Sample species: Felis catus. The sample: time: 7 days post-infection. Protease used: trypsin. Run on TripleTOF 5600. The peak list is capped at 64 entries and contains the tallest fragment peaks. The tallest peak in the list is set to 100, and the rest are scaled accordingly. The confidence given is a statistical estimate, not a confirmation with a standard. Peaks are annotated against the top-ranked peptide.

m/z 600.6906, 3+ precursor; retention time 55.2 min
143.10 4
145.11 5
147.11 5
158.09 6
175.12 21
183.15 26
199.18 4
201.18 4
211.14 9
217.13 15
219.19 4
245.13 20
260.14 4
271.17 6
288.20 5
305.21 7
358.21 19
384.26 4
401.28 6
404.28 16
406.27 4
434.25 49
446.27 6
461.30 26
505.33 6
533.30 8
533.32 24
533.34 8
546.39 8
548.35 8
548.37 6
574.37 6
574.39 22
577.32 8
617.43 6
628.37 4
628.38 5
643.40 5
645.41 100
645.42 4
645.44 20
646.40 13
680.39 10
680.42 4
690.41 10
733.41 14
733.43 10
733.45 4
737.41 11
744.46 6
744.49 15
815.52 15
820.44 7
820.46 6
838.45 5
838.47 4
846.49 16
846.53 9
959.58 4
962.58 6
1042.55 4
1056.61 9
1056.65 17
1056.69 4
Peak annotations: y1 (175.12) | y2 (288.20) | y3 (401.28) | y4 (548.35) | y5 (645.41) | y7 (815.52) | y8 (962.58) | b1 (434.25) | b2 (533.32) | b3 (680.39) | b4 (737.41) | b5 (838.47) | b7 (1042.55) | y1-NH3 (158.09) | y2-NH3 (271.17) | y3-NH3 (384.26) | y5-NH3 (628.38) | b5-H2O (820.46) | a1 (406.27) | a2 (505.33) | internal IP-CO (183.15) | internal IP (211.14) | internal PF-CO (217.13) | internal PF (245.13) | internal IPF (358.21) | intact tag (305.21)
Likeliest peptide: (+304.21)-EVFGTFGIPFLLR
Conf.: 0.90
Modifications: an iTRAQ 8-plex tag on the N-terminus; Elemental formula: C81[13C]7H134N19[15N]O20; Explained intensity: 55%; Bond coverage: 12 of 12; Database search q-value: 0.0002; Order taken from the database: none